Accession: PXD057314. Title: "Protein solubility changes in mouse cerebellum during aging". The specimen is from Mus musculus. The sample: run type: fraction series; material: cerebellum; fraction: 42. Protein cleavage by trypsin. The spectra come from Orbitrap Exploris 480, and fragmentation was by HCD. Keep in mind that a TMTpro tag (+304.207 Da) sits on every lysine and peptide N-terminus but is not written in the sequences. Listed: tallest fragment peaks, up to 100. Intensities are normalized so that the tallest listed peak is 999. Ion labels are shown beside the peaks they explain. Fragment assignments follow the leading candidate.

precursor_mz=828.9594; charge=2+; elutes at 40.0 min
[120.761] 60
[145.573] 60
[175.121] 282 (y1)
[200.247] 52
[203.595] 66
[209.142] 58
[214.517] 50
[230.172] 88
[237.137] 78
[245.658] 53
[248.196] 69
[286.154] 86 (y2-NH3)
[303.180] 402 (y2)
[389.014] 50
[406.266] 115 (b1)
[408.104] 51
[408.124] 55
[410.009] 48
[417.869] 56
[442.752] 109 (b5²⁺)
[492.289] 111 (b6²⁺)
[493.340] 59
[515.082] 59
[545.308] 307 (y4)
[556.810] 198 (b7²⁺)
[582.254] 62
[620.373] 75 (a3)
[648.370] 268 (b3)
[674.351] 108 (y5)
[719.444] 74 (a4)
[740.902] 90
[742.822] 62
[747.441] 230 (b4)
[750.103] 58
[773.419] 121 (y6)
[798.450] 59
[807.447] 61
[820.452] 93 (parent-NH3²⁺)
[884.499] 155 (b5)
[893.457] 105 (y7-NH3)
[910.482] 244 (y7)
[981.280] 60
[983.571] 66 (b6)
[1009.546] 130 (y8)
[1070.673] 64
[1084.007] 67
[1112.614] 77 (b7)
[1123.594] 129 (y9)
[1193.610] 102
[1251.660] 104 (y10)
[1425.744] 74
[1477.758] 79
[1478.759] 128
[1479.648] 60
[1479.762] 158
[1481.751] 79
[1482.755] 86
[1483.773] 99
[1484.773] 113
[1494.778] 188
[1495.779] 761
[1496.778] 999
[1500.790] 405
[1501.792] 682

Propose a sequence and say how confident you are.
* TQNVHVEIEQR | 99%

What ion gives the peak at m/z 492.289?
The signal at m/z 492.289 is annotated b6²⁺: the first 6 residues (TQNVHV), charge 2+.

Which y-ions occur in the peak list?
y1, y2, y4, y5, y6, y7, y8, y9 and y10.

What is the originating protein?
Myosin phosphatase Rho-interacting protein (Mprip, P97434), residues 628 to 638 (not unique: other genes encoding it, 2).